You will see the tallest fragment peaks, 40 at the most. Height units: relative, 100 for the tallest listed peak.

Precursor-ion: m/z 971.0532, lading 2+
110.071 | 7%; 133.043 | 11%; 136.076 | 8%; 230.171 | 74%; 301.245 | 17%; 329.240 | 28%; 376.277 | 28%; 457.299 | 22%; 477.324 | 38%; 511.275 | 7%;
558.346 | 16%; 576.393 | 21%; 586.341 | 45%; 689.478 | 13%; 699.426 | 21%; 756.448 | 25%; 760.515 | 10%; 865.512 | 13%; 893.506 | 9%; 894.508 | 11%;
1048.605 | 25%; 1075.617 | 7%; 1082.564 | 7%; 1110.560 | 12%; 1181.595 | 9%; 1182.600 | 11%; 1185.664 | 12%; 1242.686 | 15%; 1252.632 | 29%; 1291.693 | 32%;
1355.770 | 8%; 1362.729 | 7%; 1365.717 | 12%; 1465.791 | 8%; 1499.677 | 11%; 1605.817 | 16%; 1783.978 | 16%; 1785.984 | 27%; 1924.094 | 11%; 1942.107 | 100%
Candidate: (+229.16)-VQELGHGC(+57.02)AALVTK(+229.16)
ID confidence: very strong
Mods: a TMT 6/10/11-plex tag on the N-terminus, carbamidomethylation on C8 and a TMT 6/10/11-plex tag on K14
Elemental formula: C79[13C]8H147N21[15N]2O24S
Intensity explained: 67%
Bonds covered: 12 of 13
Taxon: Homo sapiens
Precursor neutral mass: 1940.092 Da
Fragment ions: 376.277 [y1], 477.324 [y2], 576.393 [y3], 689.478 [y4], 760.515 [y5], 1048.605 [y8], 1185.664 [y9], 1242.686 [y10], 1355.770 [y11], 329.240 [b1], 457.299 [b2], 586.341 [b3], 699.426 [b4], 756.448 [b5], 893.506 [b6], 1110.560 [b8], 1181.595 [b9], 1252.632 [b10], 1365.717 [b11], 301.245 [a1], 558.346 [a3], 865.512 [a6], 1082.564 [a8], 110.071 [imm. H], 133.043 [imm. C(cam)], 230.171 [tag ion], 1182.600 [b9 M+1]

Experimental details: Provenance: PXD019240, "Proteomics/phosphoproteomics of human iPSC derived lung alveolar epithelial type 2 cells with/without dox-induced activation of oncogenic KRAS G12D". Source organism: Homo sapiens. Recorded for this sample: strain: iPSC line with NKX2-1 GFP and SFTPC tdTomato reporters; material: iPSC-derived alveolar epithelial type 2 cells; genotype: doxycycline-inducible KRAS G12D in AAVS1; extract: whole proteome; tmt mix: doxycycline vs vehicle. The digesting enzyme was trypsin. The instrument was Q Exactive HF-X. Note that fragments of known charge are reported as if singly charged.